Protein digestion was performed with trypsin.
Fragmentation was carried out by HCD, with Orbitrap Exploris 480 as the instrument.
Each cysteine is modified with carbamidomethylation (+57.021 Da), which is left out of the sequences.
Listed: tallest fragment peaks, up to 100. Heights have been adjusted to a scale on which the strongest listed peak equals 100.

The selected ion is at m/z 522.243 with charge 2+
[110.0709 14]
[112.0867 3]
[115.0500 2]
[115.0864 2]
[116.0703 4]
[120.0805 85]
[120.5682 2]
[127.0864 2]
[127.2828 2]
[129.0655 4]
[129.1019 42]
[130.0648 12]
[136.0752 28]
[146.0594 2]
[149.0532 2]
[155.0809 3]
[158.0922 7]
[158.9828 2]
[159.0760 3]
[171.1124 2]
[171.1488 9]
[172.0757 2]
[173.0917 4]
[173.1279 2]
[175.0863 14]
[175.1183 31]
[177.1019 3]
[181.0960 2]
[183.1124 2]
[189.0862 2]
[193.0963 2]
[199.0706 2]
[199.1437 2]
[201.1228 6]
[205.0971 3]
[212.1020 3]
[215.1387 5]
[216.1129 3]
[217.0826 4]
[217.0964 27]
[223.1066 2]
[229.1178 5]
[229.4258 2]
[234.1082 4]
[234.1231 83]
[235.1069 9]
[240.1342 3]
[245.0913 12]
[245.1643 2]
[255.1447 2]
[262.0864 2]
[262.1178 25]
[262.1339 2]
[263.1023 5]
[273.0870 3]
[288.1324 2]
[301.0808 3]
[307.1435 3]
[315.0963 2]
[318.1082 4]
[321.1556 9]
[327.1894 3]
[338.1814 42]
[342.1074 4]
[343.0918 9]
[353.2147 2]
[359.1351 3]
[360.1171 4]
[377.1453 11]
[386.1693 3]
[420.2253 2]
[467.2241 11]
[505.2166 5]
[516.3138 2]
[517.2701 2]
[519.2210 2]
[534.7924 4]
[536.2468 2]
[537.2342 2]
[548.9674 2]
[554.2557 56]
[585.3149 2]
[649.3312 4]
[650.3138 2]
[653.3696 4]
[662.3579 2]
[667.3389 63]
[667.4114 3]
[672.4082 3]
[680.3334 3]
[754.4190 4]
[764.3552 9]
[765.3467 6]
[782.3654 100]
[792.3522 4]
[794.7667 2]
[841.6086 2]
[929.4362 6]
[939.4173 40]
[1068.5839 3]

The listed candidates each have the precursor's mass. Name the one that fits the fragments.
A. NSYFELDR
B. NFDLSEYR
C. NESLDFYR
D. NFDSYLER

B fits best. b and y ion matches: 2 for A, 9 for B, 3 for C and 6 for D.

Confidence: 99%
What each peak is: y1 at 175.1183 | y2 at 338.1814 | y3 at 467.2241 | y4 at 554.2557 | y5 at 667.3389 | y6 at 782.3654 | y7 at 929.4362 | b2 at 262.1178 | b3 at 377.1453 | y1-NH3 at 158.0922 | y2-NH3 at 321.1556 | y4-H2O at 536.2468 | y4-NH3 at 537.2342 | y5-H2O at 649.3312 | y5-NH3 at 650.3138 | y6-H2O at 764.3552 | y6-NH3 at 765.3467 | b2-NH3 at 245.0913 | b3-H2O at 359.1351 | b3-NH3 at 360.1171 | a2 at 234.1231 | LS-CO internal at 173.1279 | LS-H2O internal at 183.1124 | SE-CO internal at 189.0862 | SE-H2O internal at 199.0706 | LS internal at 201.1228 | SE internal at 217.0826 | DL internal at 229.1178 | FD-CO internal at 235.1069 | FD internal at 263.1023 | immonium R-NH3 at 112.0867 | immonium F at 120.0805 | immonium Y at 136.0752